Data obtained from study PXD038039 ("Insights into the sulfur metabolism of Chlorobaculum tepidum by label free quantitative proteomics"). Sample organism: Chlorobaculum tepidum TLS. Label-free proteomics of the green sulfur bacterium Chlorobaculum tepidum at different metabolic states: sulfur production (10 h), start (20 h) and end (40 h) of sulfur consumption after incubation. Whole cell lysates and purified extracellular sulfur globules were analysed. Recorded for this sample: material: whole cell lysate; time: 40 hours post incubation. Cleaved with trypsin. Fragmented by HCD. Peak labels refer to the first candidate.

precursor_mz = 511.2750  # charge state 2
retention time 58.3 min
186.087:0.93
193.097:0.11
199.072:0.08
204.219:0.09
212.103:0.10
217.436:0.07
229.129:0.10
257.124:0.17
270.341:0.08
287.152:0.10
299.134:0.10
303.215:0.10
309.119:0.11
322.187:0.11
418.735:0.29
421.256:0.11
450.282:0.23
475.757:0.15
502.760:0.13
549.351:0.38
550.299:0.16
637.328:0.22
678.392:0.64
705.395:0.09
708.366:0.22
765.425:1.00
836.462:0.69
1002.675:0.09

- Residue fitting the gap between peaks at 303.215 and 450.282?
  It works out to 147.067, which fits phenylalanine (F) (residue mass 147.068).

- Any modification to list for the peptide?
  No modifications to list.

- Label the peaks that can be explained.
  303.215: y2, 450.282: y3, 549.351: y4, 678.392: y5, 765.425: y6, 836.462: y7, 418.735: y7++, 475.757: y8++, 186.087: b2, 257.124: b3, 229.129: a3, 502.760: precursor-NH3++

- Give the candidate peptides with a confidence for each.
  ANASEVFRK
Estimated probability: 99%

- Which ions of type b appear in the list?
  b2 and b3.